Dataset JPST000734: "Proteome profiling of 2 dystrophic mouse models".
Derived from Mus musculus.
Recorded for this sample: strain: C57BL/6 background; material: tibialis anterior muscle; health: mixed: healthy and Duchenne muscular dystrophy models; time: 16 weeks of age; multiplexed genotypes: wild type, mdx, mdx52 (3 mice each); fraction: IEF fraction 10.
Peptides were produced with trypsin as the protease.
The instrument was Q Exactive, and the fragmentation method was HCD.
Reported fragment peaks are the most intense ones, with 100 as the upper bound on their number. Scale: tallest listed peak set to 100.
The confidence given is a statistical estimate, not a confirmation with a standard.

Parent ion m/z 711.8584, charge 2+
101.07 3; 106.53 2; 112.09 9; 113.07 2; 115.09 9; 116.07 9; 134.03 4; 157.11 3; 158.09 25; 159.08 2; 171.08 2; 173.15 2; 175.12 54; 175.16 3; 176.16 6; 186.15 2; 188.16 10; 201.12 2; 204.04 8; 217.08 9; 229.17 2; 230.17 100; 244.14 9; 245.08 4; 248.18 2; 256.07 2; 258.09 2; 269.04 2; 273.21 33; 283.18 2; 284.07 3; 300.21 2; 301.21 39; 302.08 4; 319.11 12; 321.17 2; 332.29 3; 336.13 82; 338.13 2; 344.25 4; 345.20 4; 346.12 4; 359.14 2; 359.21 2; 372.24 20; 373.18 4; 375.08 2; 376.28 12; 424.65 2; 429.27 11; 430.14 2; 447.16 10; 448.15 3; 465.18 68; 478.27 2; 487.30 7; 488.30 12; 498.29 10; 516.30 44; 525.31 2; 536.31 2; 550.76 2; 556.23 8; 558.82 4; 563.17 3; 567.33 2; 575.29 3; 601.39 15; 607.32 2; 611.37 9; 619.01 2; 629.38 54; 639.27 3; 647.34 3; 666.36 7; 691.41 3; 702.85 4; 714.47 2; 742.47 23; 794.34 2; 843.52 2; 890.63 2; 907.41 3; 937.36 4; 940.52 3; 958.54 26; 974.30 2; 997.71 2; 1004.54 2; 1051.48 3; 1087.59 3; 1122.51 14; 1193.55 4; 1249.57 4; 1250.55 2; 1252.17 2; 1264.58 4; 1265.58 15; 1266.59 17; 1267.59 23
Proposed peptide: (+229.16)-AAGSLLTDEC(+57.02)R(+0.98)
Confidence: fairly high
Could also be: none close
Mods: a TMT 6/10/11-plex tag on the N-terminus, carbamidomethylation on C10 and citrullination on R11
Chemical formula: C55[13C]4H100N15[15N]O22S
Bond coverage: 9 of 10
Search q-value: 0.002
From protein: ADP-ribose glycohydrolase MACROD1 (Macrod1, Q922B1)
Species: Mus musculus
Neutral mass: 1421.702 Da
Order not shown by the fragments: C10-R11
Marked peaks:
- 336.13: y2
- 465.18: y3
- 794.34: y6
- 907.41: y7
- 1051.48: y9
- 1122.51: y10
- 301.21: b1
- 372.24: b2
- 429.27: b3
- 516.30: b4
- 629.38: b5
- 742.47: b6
- 843.52: b7
- 958.54: b8
- 1087.59: b9
- 158.09: y1-H2O
- 159.08: y1-NH3
- 319.11: y2-NH3
- 447.16: y3-H2O
- 448.15: y3-NH3
- 563.17: y4-NH3
- 498.29: b4-H2O
- 611.37: b5-H2O
- 940.52: b8-H2O
- 273.21: a1
- 344.25: a2
- 488.30: a4
- 601.39: a5
- 714.47: a6
- 702.85: parent-H2O++
- 201.12: int. SL
- 217.08: int. TD
- 245.08: int. DE
- 346.12: int. TDE
- 230.17: cleaved tag